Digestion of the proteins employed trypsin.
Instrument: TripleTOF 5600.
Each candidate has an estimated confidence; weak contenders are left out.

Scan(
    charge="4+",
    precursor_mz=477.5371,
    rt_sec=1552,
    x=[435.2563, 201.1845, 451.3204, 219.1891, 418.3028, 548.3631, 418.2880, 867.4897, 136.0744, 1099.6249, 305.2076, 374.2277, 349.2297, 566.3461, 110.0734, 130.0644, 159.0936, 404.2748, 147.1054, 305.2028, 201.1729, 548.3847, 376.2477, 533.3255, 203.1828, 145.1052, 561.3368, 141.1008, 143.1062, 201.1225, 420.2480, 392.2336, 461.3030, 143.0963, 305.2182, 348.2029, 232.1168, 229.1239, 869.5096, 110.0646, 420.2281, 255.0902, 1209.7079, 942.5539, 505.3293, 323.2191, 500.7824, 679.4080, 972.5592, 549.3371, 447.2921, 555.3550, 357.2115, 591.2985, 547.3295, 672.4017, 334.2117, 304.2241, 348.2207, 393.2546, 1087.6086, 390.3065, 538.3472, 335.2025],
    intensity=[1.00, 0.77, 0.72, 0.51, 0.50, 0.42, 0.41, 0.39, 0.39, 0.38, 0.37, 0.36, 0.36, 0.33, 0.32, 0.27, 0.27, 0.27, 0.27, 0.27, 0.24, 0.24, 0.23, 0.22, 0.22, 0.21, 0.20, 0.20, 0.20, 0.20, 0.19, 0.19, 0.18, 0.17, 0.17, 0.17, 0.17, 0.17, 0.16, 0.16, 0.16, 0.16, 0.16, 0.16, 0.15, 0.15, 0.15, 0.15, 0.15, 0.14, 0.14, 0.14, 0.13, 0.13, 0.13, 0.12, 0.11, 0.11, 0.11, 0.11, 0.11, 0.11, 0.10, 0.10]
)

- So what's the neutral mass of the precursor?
  Multiplying (m/z − 1.00728) by 4 gives a neutral mass of 1906.119 Da.

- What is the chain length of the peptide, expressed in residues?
  12 amino acid residues.

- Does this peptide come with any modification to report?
  Yes, the peptide is modified: an iTRAQ 8-plex tag on the N-terminus and an iTRAQ 8-plex tag on K12.

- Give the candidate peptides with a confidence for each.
  - [iTRAQ8plex]-LHTGVGMVFLPK[iTRAQ8plex] [99%]

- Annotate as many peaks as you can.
  imm H at 110.07, b4++ at 357.21, a1 at 390.31, b1 at 418.30, b6++ at 435.26, y1 at 451.32, b7++ at 500.78, y2 at 548.36, b2 at 555.36, b6 at 869.51, b8 at 1099.62

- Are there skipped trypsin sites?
  No, none.

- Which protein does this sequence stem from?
  glutamate synthase (ferredoxin) (Ahy_B06g080360, A0A444YHX7), residues 178 to 189; it is shared, with other genes numbering 1.

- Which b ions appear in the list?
  b1, b2, b4, b6, b7 and b8.